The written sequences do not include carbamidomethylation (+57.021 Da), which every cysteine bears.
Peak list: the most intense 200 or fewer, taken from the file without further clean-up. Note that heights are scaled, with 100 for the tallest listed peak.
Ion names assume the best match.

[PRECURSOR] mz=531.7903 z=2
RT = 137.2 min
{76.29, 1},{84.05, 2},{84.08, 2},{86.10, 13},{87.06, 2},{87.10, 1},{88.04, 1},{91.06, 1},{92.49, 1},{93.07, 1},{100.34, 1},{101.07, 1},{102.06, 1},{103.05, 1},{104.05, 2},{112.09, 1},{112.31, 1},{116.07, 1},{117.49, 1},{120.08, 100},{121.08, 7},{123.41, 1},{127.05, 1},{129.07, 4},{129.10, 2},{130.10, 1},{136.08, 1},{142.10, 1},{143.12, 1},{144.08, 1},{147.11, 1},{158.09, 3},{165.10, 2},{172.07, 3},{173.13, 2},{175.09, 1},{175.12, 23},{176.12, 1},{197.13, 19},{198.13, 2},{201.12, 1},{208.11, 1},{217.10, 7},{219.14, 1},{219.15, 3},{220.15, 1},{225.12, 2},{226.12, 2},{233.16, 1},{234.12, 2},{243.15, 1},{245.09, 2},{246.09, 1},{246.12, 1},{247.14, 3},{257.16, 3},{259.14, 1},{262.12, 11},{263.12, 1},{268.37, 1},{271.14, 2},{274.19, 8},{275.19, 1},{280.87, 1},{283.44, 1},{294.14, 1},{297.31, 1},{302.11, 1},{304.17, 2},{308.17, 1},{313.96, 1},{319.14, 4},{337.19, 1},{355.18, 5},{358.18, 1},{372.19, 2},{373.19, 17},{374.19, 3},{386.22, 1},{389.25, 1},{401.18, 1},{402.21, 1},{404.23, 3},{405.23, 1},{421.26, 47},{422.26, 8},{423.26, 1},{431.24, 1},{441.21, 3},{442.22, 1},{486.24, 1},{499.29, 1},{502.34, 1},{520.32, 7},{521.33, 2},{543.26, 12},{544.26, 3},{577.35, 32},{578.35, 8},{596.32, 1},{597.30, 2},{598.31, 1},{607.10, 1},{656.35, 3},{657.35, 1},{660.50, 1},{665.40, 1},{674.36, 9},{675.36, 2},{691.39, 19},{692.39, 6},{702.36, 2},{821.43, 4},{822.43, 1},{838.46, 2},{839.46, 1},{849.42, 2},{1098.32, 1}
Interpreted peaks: 120.08 -> imm F; 421.26 -> y3; 577.35 -> y5; 175.12 -> y1; 197.13 -> a2; 691.39 -> y6; 86.10 -> imm L/I; 543.26 -> b5; 262.12 -> FN internal; 674.36 -> y6-17; 274.19 -> y2; 422.26 -> y3 13C; 578.35 -> y5 13C; 520.32 -> y4; 121.08 -> imm F 13C; 692.39 -> y6 13C; 821.43 -> y7-17; 319.14 -> FNG internal; 544.26 -> b5 13C; 404.23 -> y3-17; 219.15 -> VF-28 internal; 257.16 -> y2-17; 158.09 -> y1-17; 247.14 -> VF internal; 172.07 -> NG internal; 372.19 -> b3; 84.05 -> a1; 838.46 -> y7; 675.36 -> y6-17 13C; 521.33 -> y4 13C; 271.14 -> NGV internal; 198.13 -> a2 13C; 225.12 -> b2; 87.06 -> imm N; 304.17 -> GVF internal; 234.12 -> FN-28 internal; 822.43 -> y7-17 13C; 112.09 -> imm R-17; 263.12 -> FN internal 13C; 176.12 -> y1 13C; 839.46 -> y7 13C; 423.26 -> y3 13C2; 87.10 -> imm L/I 13C; 405.23 -> y3-17 13C; 144.08 -> NG-28 internal; 275.19 -> y2 13C; 486.24 -> b4; 220.15 -> VF-28 internal 13C; 101.07 -> imm Q
Top candidate: (-17.03)-QIFNGVFVR (confidence 99%)
Mods: cyclisation to pyroglutamate on the N-terminus | Elemental formula: C51H75N13O12 | Theoretical neutral mass: 1061.5658 Da | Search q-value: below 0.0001 | Source protein: Large ribosomal subunit protein uL30 (RL7, E6ZIM6) | Protein positions: 113-121 | Species: Dicentrarchus labrax | Measured neutral mass: 1061.566 Da | Order not shown by the fragments: Q1-I2

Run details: Sample from Dicentrarchus labrax. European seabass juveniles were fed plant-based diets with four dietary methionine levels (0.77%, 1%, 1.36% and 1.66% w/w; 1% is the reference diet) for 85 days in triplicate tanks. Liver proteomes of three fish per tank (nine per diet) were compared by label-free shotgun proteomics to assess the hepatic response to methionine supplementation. Protease used: trypsin. Instrument of acquisition: Q Exactive.